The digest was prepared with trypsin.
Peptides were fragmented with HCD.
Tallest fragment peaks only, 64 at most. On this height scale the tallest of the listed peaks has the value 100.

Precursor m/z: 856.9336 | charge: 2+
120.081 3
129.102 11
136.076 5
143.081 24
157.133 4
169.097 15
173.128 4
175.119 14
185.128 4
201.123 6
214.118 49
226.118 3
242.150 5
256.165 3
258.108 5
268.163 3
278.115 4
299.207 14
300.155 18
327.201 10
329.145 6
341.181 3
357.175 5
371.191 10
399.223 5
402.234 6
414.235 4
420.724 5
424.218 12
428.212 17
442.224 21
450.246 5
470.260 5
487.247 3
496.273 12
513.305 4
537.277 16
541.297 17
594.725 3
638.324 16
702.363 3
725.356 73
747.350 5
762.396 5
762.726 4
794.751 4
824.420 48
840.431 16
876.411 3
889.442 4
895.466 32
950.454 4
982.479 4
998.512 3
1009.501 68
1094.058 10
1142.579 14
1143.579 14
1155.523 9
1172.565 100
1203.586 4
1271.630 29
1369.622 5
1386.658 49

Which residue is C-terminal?
The residue is arginine (R).

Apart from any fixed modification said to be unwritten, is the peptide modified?
Modifications to report: none.

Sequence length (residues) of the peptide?
It has 16 residues.

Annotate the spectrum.
1172.565 is y10; 725.356 is y6; 1009.501 is y9; 1386.658 is y12; 214.118 is b3; 824.420 is y7; 895.466 is y8; 1271.630 is y11; 143.081 is b2; 442.224 is b5; 300.155 is internal ALD; 541.297 is b6; 638.324 is y5; 537.277 is y4; 299.207 is a4; 175.119 is y1; 424.218 is b5-H2O; 371.191 is internal AALD; 327.201 is b4; 136.076 is immonium Y; 399.223 is internal ALDV; 1369.622 is y12-NH3; 450.246 is y3; 513.305 is a6; 889.442 is b9; 185.128 is internal AL; 414.235 is a5; 157.133 is internal AL-CO; 278.115 is internal YN; 120.081 is immonium F; 256.165 is internal AAL

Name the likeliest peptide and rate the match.
- AAALDVYNAVSTSFQR	near certain, 99%

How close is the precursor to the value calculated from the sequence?
Error -0.2 ppm vs. calculated m/z 856.9338.

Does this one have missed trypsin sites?
No.

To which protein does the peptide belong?
ATPase family AAA domain-containing protein 5 (ATAD5, Q96QE3), residues 854 to 869.

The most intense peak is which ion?
The peak at m/z 1172.565 belongs to y10, i.e. the last 10 residues (YNAVSTSFQR), charge 1+.